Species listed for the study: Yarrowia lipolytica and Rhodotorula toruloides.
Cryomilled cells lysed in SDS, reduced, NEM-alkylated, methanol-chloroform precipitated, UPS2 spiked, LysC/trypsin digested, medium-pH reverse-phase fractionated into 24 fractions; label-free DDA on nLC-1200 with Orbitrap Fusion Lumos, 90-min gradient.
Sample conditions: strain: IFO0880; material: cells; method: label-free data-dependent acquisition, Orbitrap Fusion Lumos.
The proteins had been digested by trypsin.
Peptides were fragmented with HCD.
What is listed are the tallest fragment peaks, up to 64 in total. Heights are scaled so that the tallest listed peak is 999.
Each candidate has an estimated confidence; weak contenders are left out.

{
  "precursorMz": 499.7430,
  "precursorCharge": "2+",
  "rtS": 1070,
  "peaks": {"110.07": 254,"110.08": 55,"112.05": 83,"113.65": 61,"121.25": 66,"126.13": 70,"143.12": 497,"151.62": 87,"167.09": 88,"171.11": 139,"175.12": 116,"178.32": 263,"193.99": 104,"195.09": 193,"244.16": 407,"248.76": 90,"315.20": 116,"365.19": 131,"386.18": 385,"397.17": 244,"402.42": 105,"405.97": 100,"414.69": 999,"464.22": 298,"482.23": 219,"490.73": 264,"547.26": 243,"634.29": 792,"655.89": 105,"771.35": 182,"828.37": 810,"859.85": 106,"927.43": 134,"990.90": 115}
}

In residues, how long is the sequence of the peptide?
9 residues in total.

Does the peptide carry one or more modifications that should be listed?
No reportable modification.

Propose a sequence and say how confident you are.
AVGHSWGER
Match confidence: high
Other contenders: none

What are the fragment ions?
mz,ion
110.07,imm. H
143.12,a2
167.09,int(GH-CO)
171.11,b2
175.12,y1
195.09,int(GH)
365.19,b4
386.18,y6 2+
414.69,y7 2+
464.22,y8 2+
490.73,precursor-H2O 2+
547.26,y4
634.29,y5
771.35,y6
828.37,y7

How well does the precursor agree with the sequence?
Calculated m/z: 499.7438; error: -1.5 ppm.

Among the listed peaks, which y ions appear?
y1, y4, y5, y6, y7 and y8.

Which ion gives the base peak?
The ion y7 2+ accounts for m/z 414.69: the last 7 residues (GHSWGER), charge 2+.

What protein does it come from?
Nicotinamide N-methyltransferase (FGENESH: predicted gene_3.469, A0A0K3CBZ5, Rhodotorula toruloides), residues 152 to 160.